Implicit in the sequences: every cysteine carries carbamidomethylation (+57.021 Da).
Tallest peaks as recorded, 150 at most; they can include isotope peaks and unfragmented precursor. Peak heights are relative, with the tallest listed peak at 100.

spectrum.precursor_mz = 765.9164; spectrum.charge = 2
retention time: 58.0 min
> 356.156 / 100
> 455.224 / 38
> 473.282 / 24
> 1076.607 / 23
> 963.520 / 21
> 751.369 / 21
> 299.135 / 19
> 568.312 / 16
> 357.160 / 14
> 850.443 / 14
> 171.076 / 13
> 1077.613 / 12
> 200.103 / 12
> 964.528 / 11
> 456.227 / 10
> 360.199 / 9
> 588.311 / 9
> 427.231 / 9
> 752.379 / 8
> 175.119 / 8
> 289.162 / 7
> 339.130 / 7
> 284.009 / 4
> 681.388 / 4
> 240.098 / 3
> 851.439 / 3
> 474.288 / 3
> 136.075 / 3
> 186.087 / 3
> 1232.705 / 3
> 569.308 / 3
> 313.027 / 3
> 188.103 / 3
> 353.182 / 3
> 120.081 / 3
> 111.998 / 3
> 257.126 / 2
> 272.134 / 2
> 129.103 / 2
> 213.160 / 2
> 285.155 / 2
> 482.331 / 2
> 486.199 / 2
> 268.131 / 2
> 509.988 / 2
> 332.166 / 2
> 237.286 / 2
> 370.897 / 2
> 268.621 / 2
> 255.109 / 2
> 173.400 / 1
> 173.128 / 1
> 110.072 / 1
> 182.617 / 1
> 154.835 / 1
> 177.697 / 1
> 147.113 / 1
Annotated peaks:
175.119 → y(1)
289.162 → y(2)
360.199 → y(3)
473.282 → y(4)
588.311 → y(5)
751.369 → y(6)
850.443 → y(7)
963.520 → y(8)
1076.607 → y(9)
1232.705 → y(11)
171.076 → b(2)
299.135 → b(3)
356.156 → b(4)
455.224 → b(5)
568.312 → b(6)
681.388 → b(7)
272.134 → y(2)-17
339.130 → b(4)-17
427.231 → a(5)
186.087 → internal QG
200.103 → internal AQ
213.160 → internal VI
257.126 → internal AQG
285.155 → internal QGV
136.075 → Imm-Y
357.160 → b(4) M+1
456.227 → b(5) M+1
474.288 → y(4) M+1
752.379 → y(6) M+1
851.439 → y(7) M+1
964.528 → y(8) M+1
1077.613 → y(9) M+1
Proposed sequence: [Acetyl]-GAQGVILVYDIANR
Match probability: 99%
Also possible: none found
Precursor error: -1.3 ppm; Backbone bonds with an ion: 12 of 13; Measured neutral mass: 1529.818 Da

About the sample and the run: The material is from Homo sapiens. The protease used was trypsin. For these spectra the fragmentation method was HCD.